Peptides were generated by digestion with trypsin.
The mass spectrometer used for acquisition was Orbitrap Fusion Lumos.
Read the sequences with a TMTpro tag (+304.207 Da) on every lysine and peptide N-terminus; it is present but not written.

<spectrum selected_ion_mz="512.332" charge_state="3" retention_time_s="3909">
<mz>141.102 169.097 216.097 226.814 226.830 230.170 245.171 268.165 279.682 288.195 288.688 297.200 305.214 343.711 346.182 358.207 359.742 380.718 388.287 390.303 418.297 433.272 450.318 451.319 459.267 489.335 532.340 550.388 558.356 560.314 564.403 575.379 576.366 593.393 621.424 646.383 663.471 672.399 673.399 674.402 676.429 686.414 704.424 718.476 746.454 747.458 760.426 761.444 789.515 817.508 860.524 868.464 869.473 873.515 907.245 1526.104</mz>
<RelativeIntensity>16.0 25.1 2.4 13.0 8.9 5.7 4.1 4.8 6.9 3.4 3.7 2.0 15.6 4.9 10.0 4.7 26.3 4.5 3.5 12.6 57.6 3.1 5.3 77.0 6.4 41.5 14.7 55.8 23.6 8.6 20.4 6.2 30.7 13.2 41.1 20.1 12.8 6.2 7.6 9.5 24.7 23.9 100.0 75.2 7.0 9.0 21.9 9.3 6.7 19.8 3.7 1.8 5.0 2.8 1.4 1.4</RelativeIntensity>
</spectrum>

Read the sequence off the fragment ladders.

The precursor at m/z 512.332, charge 3+, has a neutral mass of 1533.974 Da.

From the C-terminus, the y series, with water plus one proton (19.018) as its origin:
y1 451.319: +432.301 = K(+304.21)
y2 550.388: +99.069 = V
y3 621.424: +71.036 = A
y4 718.476: +97.052 = P
Subtracting the last y ion from MH+: 816.51 = residues left unassigned

b series (read from the N-terminus; start 1.007, a proton):
b1 418.297: +417.290 = L/I with the terminal +304.21
b2 489.335: +71.038 = A
b3 576.366: +87.031 = S
b4 704.424: +128.058 = Q
b5 817.508: +113.084 = L/I

For the matched peptide, IASQIPAVK, the calculated mass is 1533.974 Da. The steps do not tell L from I, so the letters chosen there are not shown by the ladders.

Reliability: 0.99
Peaks accounted for:
704.424,b4+
451.319,y1+
718.476,y4+
418.297,b1+
550.388,y2+
489.335,b2+
621.424,y3+
576.366,b3+
359.742,y4++
169.097,int PA
676.429,a4+
686.414,b4-H2O+
558.356,b3-H2O+
817.508,b5+
141.102,int PA-CO
305.214,cleaved tag
390.303,a1+
789.515,a5+
268.165,int PAV
216.097,int SQ